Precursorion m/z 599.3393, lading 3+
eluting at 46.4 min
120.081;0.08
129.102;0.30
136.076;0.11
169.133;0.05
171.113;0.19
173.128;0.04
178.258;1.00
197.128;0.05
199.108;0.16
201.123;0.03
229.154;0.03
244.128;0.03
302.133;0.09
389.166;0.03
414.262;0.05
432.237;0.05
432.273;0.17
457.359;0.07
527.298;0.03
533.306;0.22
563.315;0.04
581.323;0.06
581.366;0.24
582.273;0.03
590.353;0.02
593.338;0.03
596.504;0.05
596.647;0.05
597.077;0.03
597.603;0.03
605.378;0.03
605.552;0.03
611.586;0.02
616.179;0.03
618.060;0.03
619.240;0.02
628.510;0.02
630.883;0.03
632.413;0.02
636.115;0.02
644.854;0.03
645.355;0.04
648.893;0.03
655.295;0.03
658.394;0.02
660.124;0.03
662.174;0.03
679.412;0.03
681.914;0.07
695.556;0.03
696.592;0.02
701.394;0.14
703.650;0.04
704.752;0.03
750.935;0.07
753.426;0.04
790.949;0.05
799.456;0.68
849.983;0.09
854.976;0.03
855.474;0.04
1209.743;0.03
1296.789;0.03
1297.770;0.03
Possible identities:
#1 PTPVITWRKVTKSPEG | 0.90
PTMs: none
Formula: C82H134N22O23
Calculated mass: 1794.9992 Da
Error: -1.8 ppm
Intensity explained: 35%
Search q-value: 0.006
Source protein: Insulin-like growth factor-binding protein-like 1 (IGFBPL1, Q8WX77)
Protein positions: 182-197
Precursor neutral mass: 1794.996 Da
Explained peaks: {"302.13": "y3", "389.17": "y4", "644.85": "y11(2+)", "701.39": "y12(2+)", "750.94": "y13(2+)", "799.46": "y14(2+)", "533.31": "y14(3+)", "849.98": "y15(2+)", "199.11": "b2", "790.95": "y14-17(2+)", "171.11": "a2", "593.34": "precursor-18(3+)", "645.36": "y11(2+) M+1"}

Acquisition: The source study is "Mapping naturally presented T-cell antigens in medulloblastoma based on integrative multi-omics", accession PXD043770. The sample is from Homo sapiens. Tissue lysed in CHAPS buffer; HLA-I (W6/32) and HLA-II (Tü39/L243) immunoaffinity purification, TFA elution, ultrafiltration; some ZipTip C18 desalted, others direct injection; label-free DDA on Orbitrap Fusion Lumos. Recorded for this sample: material: brain tumor tissue; clinical group: medulloblastoma; extract: HLA class II immunoprecipitation (Tü39 and L243). The peptides went into the measurement without being digested by a protease. MS instrument: Orbitrap Fusion Lumos | fragmentation: HCD.